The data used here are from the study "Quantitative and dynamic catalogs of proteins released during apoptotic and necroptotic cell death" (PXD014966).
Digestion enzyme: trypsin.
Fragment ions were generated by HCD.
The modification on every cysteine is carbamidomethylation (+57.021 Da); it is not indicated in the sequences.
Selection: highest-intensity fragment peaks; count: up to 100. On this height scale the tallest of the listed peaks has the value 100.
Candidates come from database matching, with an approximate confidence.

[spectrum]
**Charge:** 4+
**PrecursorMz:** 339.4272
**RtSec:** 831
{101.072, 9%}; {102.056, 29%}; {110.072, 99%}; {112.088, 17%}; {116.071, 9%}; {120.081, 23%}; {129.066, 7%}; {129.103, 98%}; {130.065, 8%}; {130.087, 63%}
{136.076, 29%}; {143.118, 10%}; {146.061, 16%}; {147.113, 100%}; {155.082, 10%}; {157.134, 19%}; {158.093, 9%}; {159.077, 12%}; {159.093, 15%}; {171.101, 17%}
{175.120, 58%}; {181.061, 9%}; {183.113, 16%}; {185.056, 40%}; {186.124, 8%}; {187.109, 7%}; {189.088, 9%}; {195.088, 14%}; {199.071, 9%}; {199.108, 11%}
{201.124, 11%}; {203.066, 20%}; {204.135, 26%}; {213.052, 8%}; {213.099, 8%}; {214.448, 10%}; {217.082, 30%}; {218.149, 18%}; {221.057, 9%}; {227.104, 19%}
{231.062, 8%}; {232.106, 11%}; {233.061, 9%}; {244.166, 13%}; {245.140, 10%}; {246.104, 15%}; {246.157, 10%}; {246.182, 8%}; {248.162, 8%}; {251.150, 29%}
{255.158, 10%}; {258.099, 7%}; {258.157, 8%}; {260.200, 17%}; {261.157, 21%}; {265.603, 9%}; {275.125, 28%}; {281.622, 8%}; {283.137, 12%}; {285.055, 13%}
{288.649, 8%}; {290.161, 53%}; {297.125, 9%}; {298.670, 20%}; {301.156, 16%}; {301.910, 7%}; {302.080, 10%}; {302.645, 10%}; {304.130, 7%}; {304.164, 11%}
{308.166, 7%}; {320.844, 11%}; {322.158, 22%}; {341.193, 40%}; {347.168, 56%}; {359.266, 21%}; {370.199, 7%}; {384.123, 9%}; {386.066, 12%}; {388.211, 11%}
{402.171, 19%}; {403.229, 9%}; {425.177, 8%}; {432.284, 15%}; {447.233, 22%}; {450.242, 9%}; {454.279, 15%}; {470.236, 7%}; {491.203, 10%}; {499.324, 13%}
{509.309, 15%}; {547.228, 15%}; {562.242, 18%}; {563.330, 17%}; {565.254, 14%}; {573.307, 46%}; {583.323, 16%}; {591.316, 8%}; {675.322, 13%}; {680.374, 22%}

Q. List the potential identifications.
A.
1) LHHSEAPELHGK: 99%

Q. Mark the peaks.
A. imm E at 102.056 | imm H at 110.072 | y1-H2O+ at 129.103 | y1-NH3+ at 130.087 | y1+ at 147.113 | y3++ at 171.101 | y2-H2O+ at 186.124 | y2-NH3+ at 187.109 | y2+ at 204.135 | b2+ at 251.150 | b5++ at 302.645 | y3+ at 341.193 | b3-H2O+ at 370.199 | b3+ at 388.211 | HSEA internal at 425.177 | y4+ at 454.279 | HHSE internal at 491.203 | y5+ at 583.323 | b6+ at 675.322 | y6+ at 680.374